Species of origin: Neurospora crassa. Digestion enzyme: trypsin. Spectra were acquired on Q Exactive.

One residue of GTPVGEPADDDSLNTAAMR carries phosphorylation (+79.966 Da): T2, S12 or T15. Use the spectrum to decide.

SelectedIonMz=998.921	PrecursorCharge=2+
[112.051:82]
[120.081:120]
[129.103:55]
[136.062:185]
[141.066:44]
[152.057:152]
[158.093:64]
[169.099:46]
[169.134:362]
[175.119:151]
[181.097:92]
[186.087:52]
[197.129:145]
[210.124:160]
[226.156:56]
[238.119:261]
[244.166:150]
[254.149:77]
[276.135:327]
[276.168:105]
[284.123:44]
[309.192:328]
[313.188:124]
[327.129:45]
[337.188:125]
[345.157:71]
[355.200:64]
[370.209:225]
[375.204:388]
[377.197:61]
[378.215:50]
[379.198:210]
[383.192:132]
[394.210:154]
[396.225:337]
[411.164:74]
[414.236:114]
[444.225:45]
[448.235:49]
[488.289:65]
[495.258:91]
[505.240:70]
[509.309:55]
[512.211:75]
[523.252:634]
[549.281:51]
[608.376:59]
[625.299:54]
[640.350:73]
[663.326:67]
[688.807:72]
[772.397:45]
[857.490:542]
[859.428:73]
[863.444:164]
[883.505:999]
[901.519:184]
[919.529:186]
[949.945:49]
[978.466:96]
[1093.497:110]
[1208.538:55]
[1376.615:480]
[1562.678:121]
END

The site of modification is T2; the peptide is GT[Phospho]PVGEPADDDSLNTAAMR. The signal assigned to y8 at 863.444, y13 at 1376.615 and y15 at 1562.678 is compatible with T2 and not with S12. Ion evidence (y8 at 863.444, y13 at 1376.615 and y15 at 1562.678) fits T2, not T15.

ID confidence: 0.99
Assignments: b2-H3PO4 141.07, y1-NH3 158.09, y1 175.12, b3-H3PO4 238.12, internal PVG 254.15, internal GEP 284.12, b4-H3PO4 337.19, y3 377.20, internal PVGE 383.19, b5-H3PO4 394.21, y4 448.24, b6-H3PO4 523.25, y5 549.28, y6 663.33, y13++ 688.81, y8 863.44, y9 978.47, y10 1093.50, y13 1376.62, y15 1562.68